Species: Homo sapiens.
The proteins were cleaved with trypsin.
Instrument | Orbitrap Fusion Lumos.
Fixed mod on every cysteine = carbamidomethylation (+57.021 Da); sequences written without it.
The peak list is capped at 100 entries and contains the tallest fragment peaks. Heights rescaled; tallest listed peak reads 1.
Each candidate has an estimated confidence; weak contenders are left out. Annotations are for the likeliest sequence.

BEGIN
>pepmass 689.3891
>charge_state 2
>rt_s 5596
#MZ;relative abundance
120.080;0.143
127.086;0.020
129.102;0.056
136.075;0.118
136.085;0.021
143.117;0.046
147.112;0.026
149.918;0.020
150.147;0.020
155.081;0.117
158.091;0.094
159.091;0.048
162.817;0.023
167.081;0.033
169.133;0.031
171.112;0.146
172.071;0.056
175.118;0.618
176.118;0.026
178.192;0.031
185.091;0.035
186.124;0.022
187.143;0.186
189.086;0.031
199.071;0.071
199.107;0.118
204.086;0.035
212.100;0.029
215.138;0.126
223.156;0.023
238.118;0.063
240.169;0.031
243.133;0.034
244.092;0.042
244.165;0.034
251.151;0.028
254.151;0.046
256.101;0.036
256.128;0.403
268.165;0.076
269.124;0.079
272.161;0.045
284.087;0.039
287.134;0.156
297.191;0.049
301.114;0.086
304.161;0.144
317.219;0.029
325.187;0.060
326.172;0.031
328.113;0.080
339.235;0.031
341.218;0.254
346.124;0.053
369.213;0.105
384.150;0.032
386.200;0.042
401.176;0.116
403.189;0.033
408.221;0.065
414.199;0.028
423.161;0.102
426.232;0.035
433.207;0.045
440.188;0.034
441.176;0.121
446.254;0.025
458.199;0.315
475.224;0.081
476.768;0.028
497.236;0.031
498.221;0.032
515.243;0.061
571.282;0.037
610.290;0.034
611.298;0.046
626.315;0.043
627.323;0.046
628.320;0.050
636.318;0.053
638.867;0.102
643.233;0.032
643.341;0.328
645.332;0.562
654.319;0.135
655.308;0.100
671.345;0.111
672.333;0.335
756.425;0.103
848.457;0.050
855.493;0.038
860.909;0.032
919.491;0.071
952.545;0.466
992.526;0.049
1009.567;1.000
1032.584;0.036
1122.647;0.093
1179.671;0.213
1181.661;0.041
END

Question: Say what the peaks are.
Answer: 175.118: y1; 304.161: y2; 433.207: y3; 643.341: y5; 756.425: y6; 855.493: y7; 952.545: y8; 1009.567: y9; 1122.647: y10; 1179.671: y11; 638.867: y12²⁺; 199.107: b2; 256.128: b3; 369.213: b4; 426.232: b5; 158.091: y1-NH3; 287.134: y2-NH3; 626.315: y5-NH3; 238.118: b3-H2O; 408.221: b5-H2O; 171.112: a2; 341.218: a4; 127.086: PG-CO internal; 155.081: PG internal; 215.138: LE-CO internal; 243.133: LE internal; 254.151: GPV internal; 268.165: PGI internal; 325.187: PGIG internal

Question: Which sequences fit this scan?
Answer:
#1 TPGIGPVLPLEER, 99%

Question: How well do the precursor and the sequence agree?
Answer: m/z (calc) = 689.3905; error = -2.0 ppm.

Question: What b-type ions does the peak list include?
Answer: b2, b3, b4 and b5.

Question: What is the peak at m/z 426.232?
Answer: Assignment for m/z 426.232: b5, i.e. the first 5 residues (TPGIG), charge 1+.